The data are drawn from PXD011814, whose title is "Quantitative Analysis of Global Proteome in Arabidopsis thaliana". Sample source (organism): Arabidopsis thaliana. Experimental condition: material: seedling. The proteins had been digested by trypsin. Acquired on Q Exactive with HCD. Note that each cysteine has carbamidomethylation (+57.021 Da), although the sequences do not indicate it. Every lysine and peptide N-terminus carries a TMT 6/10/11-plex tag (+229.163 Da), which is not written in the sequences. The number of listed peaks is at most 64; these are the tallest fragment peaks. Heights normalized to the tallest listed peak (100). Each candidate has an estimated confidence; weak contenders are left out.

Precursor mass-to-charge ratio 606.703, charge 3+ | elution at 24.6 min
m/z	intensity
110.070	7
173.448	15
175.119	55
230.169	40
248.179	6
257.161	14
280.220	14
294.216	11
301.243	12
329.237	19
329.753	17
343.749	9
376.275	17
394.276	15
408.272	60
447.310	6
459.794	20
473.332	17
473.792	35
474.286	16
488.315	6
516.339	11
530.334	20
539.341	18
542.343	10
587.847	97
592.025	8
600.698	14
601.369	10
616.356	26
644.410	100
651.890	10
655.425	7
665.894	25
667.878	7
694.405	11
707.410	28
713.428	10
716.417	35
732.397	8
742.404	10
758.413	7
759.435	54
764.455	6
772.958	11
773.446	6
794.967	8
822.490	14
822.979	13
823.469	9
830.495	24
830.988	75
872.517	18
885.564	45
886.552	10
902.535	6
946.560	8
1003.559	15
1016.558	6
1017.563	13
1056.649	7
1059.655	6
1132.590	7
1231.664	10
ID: KVEMLDGVTIVR
How sure: 99%
Alternative assignments: n/a
Intensity explained: 57%; Bonds covered: 11 of 11; Measured neutral mass: 1817.087 Da
Peak identities:
644.410	y6+
587.847	b6++
408.272	b3++
175.119	y1+
759.435	y7+
230.169	cleaved tag
473.792	b4++
716.417	b9++
707.410	b9-H2O++
616.356	b7++
665.894	b8++
530.334	b5++
872.517	y8+
1003.559	y9+
822.490	b11++
257.161	y2-NH3+
600.698	precursor-H2O+++
772.958	b10++
294.216	b1++
1231.664	y11+
742.404	y7-NH3+
343.749	b2++
1132.590	y10+
1059.655	b5+
488.315	y4+